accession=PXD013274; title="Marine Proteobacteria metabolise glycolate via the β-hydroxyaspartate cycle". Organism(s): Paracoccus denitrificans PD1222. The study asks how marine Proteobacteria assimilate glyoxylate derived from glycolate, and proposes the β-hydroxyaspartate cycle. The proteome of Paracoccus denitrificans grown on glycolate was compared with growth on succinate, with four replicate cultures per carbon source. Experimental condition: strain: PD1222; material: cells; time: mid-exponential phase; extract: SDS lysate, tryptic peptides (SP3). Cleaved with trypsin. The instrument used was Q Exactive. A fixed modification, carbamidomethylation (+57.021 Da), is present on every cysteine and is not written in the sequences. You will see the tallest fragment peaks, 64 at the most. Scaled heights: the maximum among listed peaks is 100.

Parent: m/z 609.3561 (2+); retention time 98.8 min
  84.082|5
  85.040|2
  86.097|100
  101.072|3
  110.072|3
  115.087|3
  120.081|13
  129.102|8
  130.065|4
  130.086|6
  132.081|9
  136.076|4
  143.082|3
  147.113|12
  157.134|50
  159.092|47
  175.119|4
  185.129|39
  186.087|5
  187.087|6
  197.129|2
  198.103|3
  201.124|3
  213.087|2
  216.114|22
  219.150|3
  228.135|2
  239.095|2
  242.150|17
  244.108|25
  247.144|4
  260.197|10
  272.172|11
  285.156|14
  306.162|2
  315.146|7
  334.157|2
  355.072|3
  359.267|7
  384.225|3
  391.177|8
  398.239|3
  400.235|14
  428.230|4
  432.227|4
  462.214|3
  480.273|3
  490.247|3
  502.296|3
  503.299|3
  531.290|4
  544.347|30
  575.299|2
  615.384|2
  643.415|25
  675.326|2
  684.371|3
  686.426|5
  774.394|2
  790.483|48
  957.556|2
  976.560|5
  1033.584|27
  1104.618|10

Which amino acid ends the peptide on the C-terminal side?
K (lysine).

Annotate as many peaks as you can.
84.082: imm(K-NH3) | 86.097: imm(L/I) | 101.072: imm(Q) | 120.081: imm(F) | 129.102: y1-H2O | 130.086: y1-NH3 | 147.113: y1 | 157.134: a2 | 159.092: imm(W) | 185.129: b2 | 186.087: int GQ | 216.114: int GW-CO | 219.150: int FV-CO | 228.135: int QV | 242.150: b3 | 244.108: int GW | 247.144: int FV | 260.197: y2 | 285.156: int VGQ | 306.162: int WF-CO | 315.146: int AGW | 334.157: int WF | 359.267: y3 | 384.225: int VGQV | 391.177: int GWF | 398.239: int GQVL | 400.235: a4 | 428.230: b4 | 432.227: int FVGQ | 462.214: int AGWF | 480.273: y8-NH3(2+) | 490.247: int GWFV | 544.347: y5 | 575.299: b5 | 643.415: y6 | 790.483: y7 | 976.560: y8 | 1033.584: y9 | 1104.618: y10

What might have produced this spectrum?
LAGWFVGQVLK
Confidence: very strong
Other candidates: -

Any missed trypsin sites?
Zero.

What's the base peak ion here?
m/z 86.097 is due to imm(L/I), that is, the immonium ion of leucine or isoleucine.

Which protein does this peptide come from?
Aspartyl/glutamyl-tRNA(Asn/Gln) amidotransferase subunit B (gatB, A1B3C9), residues 473 to 483.